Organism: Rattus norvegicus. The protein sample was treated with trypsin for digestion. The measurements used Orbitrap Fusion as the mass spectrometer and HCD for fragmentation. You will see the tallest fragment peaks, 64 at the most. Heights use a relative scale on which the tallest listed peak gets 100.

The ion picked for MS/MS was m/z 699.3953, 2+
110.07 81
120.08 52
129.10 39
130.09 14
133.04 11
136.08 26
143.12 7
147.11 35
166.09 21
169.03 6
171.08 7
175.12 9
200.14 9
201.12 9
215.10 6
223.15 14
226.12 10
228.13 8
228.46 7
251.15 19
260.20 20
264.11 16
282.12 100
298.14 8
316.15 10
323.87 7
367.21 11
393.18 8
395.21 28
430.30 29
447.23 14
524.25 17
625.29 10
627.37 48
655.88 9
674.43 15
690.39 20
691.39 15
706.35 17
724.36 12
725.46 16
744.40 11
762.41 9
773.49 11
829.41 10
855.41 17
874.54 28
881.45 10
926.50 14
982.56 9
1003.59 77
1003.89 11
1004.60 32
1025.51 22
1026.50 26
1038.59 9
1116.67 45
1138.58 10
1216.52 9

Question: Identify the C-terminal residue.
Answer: The residue is lysine (K).

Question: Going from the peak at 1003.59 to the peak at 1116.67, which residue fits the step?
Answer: For a gap of 113.08, the match is leucine or isoleucine (L/I), with residue mass 113.08.

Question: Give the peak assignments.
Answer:
  282.12 b3
  110.07 imm H
  1003.59 y9
  627.37 y11++
  1116.67 y10
  129.10 y1-H2O
  147.11 y1
  430.30 y4
  874.54 y8
  395.21 b4
  1026.50 b10 M+1
  1025.51 b10
  260.20 y2
  690.39 precursor-H2O++
  251.15 int. HL
  524.25 b5
  855.41 b8
  706.35 b7-H2O
  264.11 b3-H2O
  674.43 y6
  223.15 int. HL-CO
  130.09 y1-NH3
  724.36 b7
  773.49 y7
  367.21 a4
  625.29 b6
  1138.58 b11
  655.88 y12++
  201.12 int. TV

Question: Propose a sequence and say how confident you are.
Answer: SGHLETVMLGLLK
P(correct): 99%

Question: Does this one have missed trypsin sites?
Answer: There are none.

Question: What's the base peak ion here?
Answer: The identity of the m/z 282.12 peak is b3: the first 3 residues (SGH), charge 1+.

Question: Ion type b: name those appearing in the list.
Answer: b3, b4, b5, b6, b7, b8, b10 and b11.